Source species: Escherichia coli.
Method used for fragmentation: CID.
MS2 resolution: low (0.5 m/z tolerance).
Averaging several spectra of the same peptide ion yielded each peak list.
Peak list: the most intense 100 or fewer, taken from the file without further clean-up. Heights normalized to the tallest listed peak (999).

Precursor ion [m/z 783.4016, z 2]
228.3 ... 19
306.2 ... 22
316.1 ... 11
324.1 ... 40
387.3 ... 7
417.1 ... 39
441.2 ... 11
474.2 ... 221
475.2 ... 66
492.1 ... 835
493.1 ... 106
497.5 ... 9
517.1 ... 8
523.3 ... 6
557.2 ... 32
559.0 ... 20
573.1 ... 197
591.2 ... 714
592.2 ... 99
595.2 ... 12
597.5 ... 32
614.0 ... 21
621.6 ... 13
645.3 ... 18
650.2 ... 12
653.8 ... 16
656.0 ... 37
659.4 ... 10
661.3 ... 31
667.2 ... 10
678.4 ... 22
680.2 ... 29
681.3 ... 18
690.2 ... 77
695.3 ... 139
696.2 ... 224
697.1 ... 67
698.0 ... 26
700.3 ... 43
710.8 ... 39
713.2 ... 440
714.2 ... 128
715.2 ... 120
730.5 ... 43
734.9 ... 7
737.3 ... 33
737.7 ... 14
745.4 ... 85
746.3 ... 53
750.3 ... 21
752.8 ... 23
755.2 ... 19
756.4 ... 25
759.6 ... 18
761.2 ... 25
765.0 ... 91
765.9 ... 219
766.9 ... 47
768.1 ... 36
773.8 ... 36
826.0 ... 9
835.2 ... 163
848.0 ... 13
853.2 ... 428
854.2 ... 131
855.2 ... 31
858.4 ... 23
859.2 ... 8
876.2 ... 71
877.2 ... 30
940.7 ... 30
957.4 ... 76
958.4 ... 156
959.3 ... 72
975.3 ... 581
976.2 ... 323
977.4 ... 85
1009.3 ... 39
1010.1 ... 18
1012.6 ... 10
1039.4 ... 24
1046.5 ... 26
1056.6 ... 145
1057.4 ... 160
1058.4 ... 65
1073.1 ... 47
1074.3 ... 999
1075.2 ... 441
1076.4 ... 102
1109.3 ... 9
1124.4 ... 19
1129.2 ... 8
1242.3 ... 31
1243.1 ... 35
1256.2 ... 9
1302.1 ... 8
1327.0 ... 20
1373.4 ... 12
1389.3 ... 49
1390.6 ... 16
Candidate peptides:
  VQNTNGVYVVPAFTG (prob. 99%)
Calculated monoisotopic mass: 1564.7886 Da
Explained intensity: 72%
Cleavages seen: 6 of 14
From protein: Glycerol kinase (glpK, P0A6F3)
Stretches of unproven order: V1-N5, P11-G15
Assigned peaks: y5 at 492.1, y5 iso1 at 493.1, b5 at 557.2, y6-18 at 573.1, y6 at 591.2, y6 iso1 at 592.2, b6 at 614.0, y7 at 690.2, b7-17 at 696.2, b7-17 iso1 at 697.1, b7 at 713.2, b7 iso1 at 714.2, y8-18 at 835.2, y8 at 853.2, y8 iso1 at 854.2, b8-18 at 858.4, b8 at 876.2, b8 iso1 at 877.2, b9-18 at 957.4, b9-17 at 958.4, b9-17 iso1 at 959.3, b9 at 975.3, b9 iso1 at 976.2, y10 at 1009.3, a10 at 1046.5, b10-17 at 1057.4, b10-17 iso1 at 1058.4, b10 at 1074.3, b10 iso1 at 1075.2